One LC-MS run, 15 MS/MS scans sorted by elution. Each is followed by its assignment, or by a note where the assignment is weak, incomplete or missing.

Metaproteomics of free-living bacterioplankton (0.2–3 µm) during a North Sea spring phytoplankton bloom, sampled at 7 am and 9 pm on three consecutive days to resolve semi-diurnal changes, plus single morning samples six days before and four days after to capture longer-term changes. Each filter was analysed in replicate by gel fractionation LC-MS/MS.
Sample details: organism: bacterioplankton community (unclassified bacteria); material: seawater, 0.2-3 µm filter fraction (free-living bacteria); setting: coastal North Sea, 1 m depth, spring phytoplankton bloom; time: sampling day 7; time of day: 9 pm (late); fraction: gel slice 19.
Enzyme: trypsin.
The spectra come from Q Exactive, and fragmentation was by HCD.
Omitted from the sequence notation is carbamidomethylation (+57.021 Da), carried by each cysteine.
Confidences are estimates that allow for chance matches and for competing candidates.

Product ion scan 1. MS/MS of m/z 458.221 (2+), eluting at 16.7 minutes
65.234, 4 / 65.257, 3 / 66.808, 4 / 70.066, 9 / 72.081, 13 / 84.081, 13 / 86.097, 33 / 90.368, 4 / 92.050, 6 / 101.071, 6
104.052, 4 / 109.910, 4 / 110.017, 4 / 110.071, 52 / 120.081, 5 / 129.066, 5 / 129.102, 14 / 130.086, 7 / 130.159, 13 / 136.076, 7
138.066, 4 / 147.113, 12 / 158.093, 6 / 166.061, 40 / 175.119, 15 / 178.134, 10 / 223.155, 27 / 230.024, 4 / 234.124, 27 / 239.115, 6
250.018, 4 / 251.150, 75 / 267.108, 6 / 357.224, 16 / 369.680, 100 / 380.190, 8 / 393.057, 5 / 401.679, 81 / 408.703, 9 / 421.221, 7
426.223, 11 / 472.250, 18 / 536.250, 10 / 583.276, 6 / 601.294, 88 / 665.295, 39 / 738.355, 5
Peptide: unidentified

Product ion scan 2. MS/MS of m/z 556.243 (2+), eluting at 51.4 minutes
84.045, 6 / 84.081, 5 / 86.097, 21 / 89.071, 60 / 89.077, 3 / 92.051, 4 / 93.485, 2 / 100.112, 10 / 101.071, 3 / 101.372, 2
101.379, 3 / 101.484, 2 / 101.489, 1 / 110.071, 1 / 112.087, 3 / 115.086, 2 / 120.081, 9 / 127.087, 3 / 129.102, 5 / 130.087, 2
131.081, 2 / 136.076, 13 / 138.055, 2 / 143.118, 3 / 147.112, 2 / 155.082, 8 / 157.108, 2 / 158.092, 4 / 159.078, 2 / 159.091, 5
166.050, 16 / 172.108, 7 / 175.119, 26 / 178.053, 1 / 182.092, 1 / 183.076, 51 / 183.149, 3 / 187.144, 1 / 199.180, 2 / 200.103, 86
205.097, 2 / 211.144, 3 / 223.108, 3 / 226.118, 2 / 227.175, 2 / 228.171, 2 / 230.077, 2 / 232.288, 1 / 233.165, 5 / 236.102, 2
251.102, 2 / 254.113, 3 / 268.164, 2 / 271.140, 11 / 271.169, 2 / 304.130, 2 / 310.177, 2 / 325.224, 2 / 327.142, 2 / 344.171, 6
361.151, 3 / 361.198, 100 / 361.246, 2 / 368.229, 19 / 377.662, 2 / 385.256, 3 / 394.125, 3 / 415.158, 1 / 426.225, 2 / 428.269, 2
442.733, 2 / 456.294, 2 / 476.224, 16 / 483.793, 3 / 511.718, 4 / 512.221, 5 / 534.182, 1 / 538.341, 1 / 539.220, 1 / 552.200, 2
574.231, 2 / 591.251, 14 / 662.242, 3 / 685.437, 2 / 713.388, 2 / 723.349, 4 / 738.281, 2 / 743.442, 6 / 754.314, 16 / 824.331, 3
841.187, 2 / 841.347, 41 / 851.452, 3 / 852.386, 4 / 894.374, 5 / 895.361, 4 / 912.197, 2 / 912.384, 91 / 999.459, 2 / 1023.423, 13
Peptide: AQASYDDWR [very high]
Backbone bonds with an ion: 7 of 8; Cleavage: one end was not made by the enzyme
Fragment assignments:
mz,ion
84.045,imm. Q-NH3
101.071,imm. Q
112.087,imm. R-NH3
131.081,AS-CO internal
136.076,imm. Y
157.108,y(1)-H2O
158.092,y(1)-NH3
159.078,AS internal
159.091,imm. W
172.108,a(2)
175.119,y(1)
182.092,b(2)-H2O
183.076,b(2)-NH3
200.103,b(2)
223.108,SY-CO internal
251.102,SY internal
254.113,b(3)-NH3
271.140,b(3)
344.171,y(2)-NH3
361.198,y(2)
377.662,y(5) 2+
394.125,YDD internal
476.224,y(3)
511.718,y(8)-H2O 2+
512.221,y(8)-H2O 2+ M+1
574.231,y(4)-NH3
591.251,y(4)
754.314,y(5)
841.347,y(6)
894.374,y(7)-H2O
895.361,y(7)-NH3
912.384,y(7)
1023.423,y(8)-NH3

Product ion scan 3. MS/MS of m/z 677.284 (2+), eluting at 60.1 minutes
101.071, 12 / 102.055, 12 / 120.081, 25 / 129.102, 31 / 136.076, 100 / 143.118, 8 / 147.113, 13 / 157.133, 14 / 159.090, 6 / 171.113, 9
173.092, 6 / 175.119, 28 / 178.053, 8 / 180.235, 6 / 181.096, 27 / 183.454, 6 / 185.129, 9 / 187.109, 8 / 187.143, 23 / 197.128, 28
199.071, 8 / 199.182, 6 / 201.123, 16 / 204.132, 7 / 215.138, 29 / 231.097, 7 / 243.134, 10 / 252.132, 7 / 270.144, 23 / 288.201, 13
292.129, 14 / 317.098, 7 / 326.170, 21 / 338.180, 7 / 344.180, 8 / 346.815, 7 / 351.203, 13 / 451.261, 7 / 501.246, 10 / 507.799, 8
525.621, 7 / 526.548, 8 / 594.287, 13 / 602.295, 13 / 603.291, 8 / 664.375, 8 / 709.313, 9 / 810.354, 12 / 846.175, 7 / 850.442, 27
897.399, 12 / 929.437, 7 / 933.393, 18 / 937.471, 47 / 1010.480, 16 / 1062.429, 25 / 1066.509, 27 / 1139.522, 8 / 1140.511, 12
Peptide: YQESEDTYYR [very high]
Backbone bonds with an ion: 6 of 9; Cleavage: one end was not made by the enzyme
Fragment assignments:
mz,ion
101.071,imm. Q
102.055,imm. E
136.076,imm. Y
175.119,y(1)
292.129,b(2)
338.180,y(2)
501.246,y(3)
602.295,y(4)
933.393,y(7)
1062.429,y(8)

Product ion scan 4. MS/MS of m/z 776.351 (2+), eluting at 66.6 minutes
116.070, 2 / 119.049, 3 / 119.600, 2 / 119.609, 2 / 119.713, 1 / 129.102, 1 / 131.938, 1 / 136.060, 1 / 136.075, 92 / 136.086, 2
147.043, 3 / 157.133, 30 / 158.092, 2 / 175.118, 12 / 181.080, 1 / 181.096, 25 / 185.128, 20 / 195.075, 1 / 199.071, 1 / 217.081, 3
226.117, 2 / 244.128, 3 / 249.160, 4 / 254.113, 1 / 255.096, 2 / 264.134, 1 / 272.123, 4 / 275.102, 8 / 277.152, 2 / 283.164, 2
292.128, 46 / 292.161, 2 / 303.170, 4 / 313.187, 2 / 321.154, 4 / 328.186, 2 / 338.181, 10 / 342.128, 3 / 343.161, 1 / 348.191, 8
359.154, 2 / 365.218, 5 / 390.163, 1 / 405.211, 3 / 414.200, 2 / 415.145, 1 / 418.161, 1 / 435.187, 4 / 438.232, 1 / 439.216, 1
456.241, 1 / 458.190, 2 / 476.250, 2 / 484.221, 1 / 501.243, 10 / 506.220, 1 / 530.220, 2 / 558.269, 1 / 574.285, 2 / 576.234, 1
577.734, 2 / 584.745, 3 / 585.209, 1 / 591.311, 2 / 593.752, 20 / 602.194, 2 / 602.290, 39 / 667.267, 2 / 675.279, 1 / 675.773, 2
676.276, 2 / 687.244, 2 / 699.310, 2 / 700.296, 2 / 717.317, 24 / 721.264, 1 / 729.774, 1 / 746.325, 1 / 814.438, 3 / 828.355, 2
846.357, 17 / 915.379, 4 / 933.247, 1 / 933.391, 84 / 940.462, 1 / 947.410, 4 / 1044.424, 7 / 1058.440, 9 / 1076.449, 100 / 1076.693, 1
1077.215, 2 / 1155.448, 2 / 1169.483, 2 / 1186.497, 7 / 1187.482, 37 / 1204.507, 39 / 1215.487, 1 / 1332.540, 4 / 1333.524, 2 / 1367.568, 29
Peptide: ALYQE[+14.0157]SEDTYYR [high]
Backbone bonds with an ion: 10 of 11
Fragment assignments:
mz,ion
136.075,imm. Y
157.133,a(2)
158.092,y(1)-NH3
175.118,y(1)
185.128,b(2)
199.071,SE-H2O internal
217.081,SE internal
244.128,QE[+14.0157]-CO internal
249.160,LY-CO internal
254.113,QE[+14.0157]-H2O internal
264.134,YQ-CO internal
272.123,QE[+14.0157] internal
277.152,LY internal
292.128,YQ internal
321.154,y(2)-NH3
338.181,y(2)
348.191,b(3)
359.154,QE[+14.0157]S internal
405.211,LYQ internal
435.187,YQE[+14.0157] internal
458.190,y(7)-H2O 2+
476.250,b(4)
484.221,y(3)-NH3
501.243,y(3)
530.220,y(8)-NH3 2+
593.752,y(9)-H2O 2+
602.290,y(4)
675.279,y(10)-H2O 2+
675.773,y(10)-NH3 2+
676.276,y(10)-NH3 2+ M+1
699.310,y(5)-H2O
700.296,y(5)-NH3
717.317,y(5)
828.355,y(6)-H2O
846.357,y(6)
915.379,y(7)-H2O
933.391,y(7)
1058.440,y(8)-H2O
1076.449,y(8)
1186.497,y(9)-H2O
1187.482,y(9)-NH3
1204.507,y(9)
1367.568,y(10)

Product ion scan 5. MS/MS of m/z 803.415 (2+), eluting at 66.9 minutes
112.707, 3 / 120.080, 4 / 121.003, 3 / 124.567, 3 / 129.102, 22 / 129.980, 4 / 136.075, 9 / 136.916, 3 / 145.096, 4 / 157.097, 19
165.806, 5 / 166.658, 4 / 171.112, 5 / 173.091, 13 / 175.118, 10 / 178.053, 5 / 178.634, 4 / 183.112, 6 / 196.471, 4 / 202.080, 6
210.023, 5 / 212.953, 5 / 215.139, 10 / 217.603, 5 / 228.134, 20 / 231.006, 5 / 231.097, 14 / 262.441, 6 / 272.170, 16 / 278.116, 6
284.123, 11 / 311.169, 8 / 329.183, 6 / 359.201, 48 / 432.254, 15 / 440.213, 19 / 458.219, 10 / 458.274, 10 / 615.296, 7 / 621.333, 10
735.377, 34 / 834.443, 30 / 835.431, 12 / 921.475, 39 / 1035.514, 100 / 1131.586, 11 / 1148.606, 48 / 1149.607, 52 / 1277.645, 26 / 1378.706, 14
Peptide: GVATEINSVNYVSPR [very high]
Backbone bonds with an ion: 13 of 14; Cleavage: one end was not made by the enzyme
Fragment assignments:
mz,ion
129.102,a(2)
136.075,imm. Y
145.096,AT-CO internal
157.097,b(2)
171.112,VA internal
173.091,AT internal
175.118,y(1)
202.080,NS internal
228.134,b(3)
231.097,TE internal
272.170,y(2)
311.169,b(4)-H2O
329.183,b(4)
359.201,y(3)
440.213,b(5)-H2O
458.219,b(5)
458.274,y(4)
621.333,y(5)
735.377,y(6)
834.443,y(7)
921.475,y(8)
1035.514,y(9)
1131.586,y(10)-NH3
1148.606,y(10)
1149.607,y(10) M+1
1277.645,y(11)
1378.706,y(12)

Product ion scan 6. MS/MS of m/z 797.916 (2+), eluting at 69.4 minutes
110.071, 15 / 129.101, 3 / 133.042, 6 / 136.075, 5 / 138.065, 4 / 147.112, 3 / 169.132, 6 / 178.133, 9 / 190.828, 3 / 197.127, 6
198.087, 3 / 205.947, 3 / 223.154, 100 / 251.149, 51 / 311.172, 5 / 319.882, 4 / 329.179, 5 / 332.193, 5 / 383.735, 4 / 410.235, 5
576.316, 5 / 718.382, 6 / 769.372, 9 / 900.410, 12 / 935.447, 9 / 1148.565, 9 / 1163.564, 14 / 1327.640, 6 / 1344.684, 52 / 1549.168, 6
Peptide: HIPVNVTED[+14.0157]MIGQK [very low]; HIPVNVTE[+14.0157]DMIGQK [very low]; HIPVNITEDMIGQK [very low]
Fragment assignments (top candidate):
mz,ion
110.071,imm. H
129.101,y(1)-H2O
147.112,y(1)
169.132,PV-CO internal
197.127,PV internal
223.154,a(2)
251.149,b(2)
311.172,PVN internal
332.193,y(3)
576.316,y(5)
935.447,y(8)
1148.565,y(10)
1327.640,y(12)-NH3
1344.684,y(12)

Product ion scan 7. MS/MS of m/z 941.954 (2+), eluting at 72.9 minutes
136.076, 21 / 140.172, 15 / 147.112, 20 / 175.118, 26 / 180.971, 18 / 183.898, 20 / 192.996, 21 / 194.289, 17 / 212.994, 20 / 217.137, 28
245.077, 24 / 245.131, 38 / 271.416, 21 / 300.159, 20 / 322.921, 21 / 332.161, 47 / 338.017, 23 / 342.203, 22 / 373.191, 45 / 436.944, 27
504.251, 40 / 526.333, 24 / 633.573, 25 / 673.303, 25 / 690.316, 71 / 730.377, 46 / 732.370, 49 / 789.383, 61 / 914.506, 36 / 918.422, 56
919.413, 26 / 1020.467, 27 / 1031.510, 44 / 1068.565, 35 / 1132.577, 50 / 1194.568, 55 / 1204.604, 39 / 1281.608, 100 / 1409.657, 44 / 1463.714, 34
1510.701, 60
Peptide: not identified

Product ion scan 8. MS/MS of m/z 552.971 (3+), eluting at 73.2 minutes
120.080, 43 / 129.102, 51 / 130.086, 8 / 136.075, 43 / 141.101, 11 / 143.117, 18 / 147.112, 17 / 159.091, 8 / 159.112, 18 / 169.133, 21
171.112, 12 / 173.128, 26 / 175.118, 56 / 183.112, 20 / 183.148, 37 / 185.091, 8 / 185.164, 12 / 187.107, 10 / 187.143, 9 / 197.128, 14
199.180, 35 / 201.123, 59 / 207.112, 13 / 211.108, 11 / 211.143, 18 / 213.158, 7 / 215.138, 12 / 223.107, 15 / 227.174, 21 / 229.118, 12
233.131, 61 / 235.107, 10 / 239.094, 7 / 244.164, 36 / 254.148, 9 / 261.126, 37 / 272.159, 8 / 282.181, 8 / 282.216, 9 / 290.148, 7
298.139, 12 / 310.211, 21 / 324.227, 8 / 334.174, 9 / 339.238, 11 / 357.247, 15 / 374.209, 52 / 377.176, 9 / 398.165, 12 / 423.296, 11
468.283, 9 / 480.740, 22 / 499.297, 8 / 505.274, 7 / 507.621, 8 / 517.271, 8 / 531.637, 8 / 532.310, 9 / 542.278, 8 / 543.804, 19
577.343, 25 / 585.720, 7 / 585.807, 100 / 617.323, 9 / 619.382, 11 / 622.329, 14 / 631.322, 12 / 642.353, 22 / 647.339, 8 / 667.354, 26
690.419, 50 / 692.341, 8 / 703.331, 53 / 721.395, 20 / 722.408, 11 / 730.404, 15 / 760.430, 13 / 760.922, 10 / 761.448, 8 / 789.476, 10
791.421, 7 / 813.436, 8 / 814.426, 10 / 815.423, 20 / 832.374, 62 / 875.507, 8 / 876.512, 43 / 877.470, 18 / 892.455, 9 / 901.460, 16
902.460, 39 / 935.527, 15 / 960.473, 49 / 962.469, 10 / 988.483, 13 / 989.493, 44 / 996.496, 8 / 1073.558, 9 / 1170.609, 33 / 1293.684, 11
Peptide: unassigned

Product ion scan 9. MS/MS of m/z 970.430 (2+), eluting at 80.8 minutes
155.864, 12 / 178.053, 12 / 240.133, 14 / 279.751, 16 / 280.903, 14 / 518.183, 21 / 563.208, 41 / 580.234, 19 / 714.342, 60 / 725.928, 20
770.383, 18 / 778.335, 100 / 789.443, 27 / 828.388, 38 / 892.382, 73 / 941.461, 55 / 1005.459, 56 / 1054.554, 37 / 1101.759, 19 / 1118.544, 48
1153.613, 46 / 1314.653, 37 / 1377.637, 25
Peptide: FDDNACVLLNPSE[+14.0157]EM[+15.9949]R [very low]; FDDNACVLLNPSEE[+14.0157]M[+15.9949]R [very low]
Too few site-determining ions to place the modification firmly.
Fragment assignments (top candidate):
mz,ion
563.208,b(5)
714.342,y(6)-CH4SO
778.335,y(6)
892.382,y(7)
941.461,y(8)-CH4SO
1005.459,y(8)
1118.544,y(9)
1153.613,y(10)-CH4SO
1377.637,y(11)

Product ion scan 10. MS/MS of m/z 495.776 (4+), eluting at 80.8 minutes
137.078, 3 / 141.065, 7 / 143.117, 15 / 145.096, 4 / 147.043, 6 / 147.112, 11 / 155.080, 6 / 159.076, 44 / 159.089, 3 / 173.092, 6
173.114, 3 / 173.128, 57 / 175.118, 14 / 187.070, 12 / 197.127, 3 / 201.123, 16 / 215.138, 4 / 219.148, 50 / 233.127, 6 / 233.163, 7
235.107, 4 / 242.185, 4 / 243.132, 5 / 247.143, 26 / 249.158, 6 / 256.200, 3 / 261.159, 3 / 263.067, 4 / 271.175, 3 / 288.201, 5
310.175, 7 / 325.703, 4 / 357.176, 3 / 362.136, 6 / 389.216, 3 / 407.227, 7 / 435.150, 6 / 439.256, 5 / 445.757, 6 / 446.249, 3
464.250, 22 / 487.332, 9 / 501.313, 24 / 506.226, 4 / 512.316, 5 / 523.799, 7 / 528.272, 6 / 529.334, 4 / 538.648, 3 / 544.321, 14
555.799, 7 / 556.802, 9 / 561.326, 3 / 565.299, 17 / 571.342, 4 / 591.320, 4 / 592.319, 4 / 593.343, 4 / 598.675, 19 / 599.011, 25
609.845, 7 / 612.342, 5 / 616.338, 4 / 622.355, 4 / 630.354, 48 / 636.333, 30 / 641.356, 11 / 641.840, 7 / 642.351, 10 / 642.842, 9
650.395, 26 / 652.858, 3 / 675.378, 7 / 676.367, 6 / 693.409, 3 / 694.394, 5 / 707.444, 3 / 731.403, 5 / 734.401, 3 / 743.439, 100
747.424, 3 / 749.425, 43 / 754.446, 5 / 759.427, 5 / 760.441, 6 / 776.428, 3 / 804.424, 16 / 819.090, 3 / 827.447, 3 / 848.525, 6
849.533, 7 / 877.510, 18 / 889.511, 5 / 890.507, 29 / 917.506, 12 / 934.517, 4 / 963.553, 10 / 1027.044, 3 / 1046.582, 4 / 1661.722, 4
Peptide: DAYLK[+14.0157]AANELKLATGPYK [moderate]; DAYLKAANE[+14.0157]LKLATGPYK [very low]; D[+14.0157]AYLKAANELKLATGPYK [very low]
Too few site-determining ions to place the modification firmly.
Fragment assignments (top candidate):
mz,ion
147.112,y(1)
159.076,a(2)
187.070,b(2)
310.175,y(2)
357.176,NEL internal
389.216,y(3)-H2O
407.227,y(3)
439.256,y(8) 2+
464.250,y(4)
544.321,y(15) 3+
565.299,y(5)
598.675,y(16) 3+
599.011,y(16) 3+ M+1
616.338,b(11) 2+
622.355,y(17) 3+
636.333,y(6)
652.858,y(12) 2+
676.367,b(6)
731.403,y(7)-H2O
749.425,y(7)
759.427,y(14) 2+
827.447,b(16)-NH3 2+
877.510,y(8)
917.506,b(17) 2+

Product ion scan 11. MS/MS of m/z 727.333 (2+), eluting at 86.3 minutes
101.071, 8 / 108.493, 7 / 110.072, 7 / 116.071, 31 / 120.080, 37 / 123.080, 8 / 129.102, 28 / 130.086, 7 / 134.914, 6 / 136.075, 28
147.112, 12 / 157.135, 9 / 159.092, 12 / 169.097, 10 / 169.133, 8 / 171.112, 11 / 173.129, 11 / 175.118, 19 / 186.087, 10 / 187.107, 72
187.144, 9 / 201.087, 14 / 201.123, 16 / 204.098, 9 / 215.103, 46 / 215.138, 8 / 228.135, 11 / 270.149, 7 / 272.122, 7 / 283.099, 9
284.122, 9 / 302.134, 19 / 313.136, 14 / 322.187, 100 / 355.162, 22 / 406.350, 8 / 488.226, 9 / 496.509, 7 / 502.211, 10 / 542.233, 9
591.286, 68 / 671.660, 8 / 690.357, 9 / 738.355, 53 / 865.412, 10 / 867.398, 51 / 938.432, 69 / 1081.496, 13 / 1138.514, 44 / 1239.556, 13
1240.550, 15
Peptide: DVTGE[+14.0157]AEFPGDFR [high]
Backbone bonds with an ion: 9 of 12
Fragment assignments:
mz,ion
120.080,imm. F
173.129,VT-CO internal
175.118,y(1)
187.107,a(2)
201.087,GE[+14.0157] internal
201.123,VT internal
215.103,b(2)
272.122,GE[+14.0157]A internal
284.122,TGE[+14.0157]-H2O internal
302.134,TGE[+14.0157] internal
322.187,y(2)
355.162,b(4)-H2O
591.286,y(5)
738.355,y(6)
867.398,y(7)
938.432,y(8)
1081.496,y(9)
1138.514,y(10)
1239.556,y(11)
1240.550,y(11) M+1

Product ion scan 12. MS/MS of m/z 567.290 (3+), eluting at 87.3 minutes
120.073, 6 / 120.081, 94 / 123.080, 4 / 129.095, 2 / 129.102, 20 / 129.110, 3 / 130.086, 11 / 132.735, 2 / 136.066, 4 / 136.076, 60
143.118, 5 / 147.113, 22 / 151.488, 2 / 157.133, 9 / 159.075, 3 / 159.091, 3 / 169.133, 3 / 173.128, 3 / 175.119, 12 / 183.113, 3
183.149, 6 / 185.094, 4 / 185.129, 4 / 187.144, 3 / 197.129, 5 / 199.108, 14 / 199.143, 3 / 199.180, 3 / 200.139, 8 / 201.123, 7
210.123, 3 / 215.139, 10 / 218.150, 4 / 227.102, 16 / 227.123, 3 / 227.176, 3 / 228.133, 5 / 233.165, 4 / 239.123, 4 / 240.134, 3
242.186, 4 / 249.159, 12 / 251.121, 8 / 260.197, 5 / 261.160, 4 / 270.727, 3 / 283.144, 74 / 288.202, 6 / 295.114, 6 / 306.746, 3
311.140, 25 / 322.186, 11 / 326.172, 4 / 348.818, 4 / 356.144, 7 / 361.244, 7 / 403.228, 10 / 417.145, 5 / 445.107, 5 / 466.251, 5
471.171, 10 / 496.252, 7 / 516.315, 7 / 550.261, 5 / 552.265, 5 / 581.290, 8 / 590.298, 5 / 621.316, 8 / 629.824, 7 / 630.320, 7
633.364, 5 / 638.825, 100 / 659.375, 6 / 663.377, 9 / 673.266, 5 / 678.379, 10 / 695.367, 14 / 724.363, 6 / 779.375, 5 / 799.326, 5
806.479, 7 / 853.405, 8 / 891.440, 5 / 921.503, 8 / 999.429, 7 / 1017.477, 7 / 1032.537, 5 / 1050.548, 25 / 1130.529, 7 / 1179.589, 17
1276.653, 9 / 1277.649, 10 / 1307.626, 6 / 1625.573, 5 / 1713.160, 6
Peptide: FYIPEEDKW[+31.9898]VTLK [high]
Backbone bonds with an ion: 10 of 12
Fragment assignments:
mz,ion
120.081,imm. F
129.102,y(1)-H2O
130.086,y(1)-NH3
136.076,imm. Y
147.113,y(1)
159.091,imm. W
173.128,VT-CO internal
183.113,VT-H2O internal
187.144,TL-CO internal
197.129,TL-H2O internal
199.108,PE-CO internal
201.123,VT internal
215.139,TL internal
227.102,PE internal
242.186,y(2)-H2O
260.197,y(2)
283.144,a(2)
311.140,b(2)
356.144,PEE internal
361.244,y(3)
471.171,PEED internal
581.290,y(9)-H2O 2+
590.298,y(9) 2+
629.824,y(10)-H2O 2+
630.320,y(10)-H2O 2+ M+1
638.825,y(10) 2+
678.379,y(5)
695.367,y(11) 2+
806.479,y(6)
921.503,y(7)
1032.537,y(8)-H2O
1050.548,y(8)
1179.589,y(9)
1276.653,y(10)
1277.649,y(10) M+1

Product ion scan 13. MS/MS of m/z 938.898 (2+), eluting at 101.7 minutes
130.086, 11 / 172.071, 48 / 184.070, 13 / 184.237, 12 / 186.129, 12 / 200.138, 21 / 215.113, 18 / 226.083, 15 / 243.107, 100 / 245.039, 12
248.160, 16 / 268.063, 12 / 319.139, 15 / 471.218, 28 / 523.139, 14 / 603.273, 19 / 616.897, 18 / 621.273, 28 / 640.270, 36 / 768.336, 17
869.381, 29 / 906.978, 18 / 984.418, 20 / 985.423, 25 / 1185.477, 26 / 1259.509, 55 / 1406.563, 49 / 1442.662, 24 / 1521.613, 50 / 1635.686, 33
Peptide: NGALDFGW[+31.9898]DTFDEETK [high]
Backbone bonds with an ion: 10 of 15
Fragment assignments:
mz,ion
130.086,y(1)-NH3
172.071,b(2)
215.113,a(3)
226.083,b(3)-NH3
243.107,b(3)
248.160,y(2)
471.218,b(5)
603.273,y(5)-H2O
621.273,y(5)
768.336,y(6)
869.381,y(7)
984.418,y(8)
1185.477,y(9)-NH3
1259.509,y(10)
1406.563,y(11)
1521.613,y(12)

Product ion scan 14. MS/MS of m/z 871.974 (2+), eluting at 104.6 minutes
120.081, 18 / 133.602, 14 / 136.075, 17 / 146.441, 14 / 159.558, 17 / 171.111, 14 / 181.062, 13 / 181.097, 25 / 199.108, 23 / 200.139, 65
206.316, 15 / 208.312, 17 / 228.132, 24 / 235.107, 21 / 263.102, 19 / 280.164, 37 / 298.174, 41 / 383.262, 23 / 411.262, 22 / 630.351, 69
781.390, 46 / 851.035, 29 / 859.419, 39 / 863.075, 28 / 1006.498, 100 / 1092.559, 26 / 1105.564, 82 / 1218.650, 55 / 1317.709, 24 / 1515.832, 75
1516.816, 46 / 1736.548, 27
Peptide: NIPTVLVFQN[+0.9840]GEVVGR [moderate]; NIPTVLVFQ[+0.9840]NGEVVGR [very low]
Too few site-determining ions to place the modification firmly.
Fragment assignments (top candidate):
mz,ion
120.081,imm. F
171.111,PT-CO internal
181.097,PT-H2O internal
199.108,PT internal
200.139,a(2)
228.132,b(2)
280.164,PTV-H2O internal
298.174,PTV internal
411.262,IPTV internal
859.419,y(8)
1006.498,y(9)
1105.564,y(10)
1218.650,y(11)
1317.709,y(12)
1515.832,y(14)

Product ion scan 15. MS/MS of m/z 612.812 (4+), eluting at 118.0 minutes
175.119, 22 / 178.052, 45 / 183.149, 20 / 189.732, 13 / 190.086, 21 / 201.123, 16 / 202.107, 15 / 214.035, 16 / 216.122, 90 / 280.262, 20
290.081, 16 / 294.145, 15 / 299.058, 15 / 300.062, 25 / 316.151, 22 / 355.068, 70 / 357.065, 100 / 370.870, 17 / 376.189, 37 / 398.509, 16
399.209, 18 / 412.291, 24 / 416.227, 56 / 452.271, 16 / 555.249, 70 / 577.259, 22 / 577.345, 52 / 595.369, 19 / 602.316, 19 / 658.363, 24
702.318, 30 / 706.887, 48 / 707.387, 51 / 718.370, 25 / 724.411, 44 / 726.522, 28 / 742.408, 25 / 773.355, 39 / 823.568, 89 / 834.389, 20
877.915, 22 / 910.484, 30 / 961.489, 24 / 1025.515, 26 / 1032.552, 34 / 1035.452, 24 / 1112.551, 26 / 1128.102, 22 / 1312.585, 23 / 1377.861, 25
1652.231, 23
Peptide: REPGDFAFDPLGLAKDEATLER as its M+1 isotope [high]
Backbone bonds with an ion: 8 of 21
Fragment assignments:
mz,ion
175.119,y(1)
555.249,b(5)
658.363,y(12) 2+
702.318,b(6)
706.887,y(13) 2+
707.387,y(13) 2+ M+1
718.370,y(6)
773.355,b(7)
961.489,y(8)
1035.452,b(9)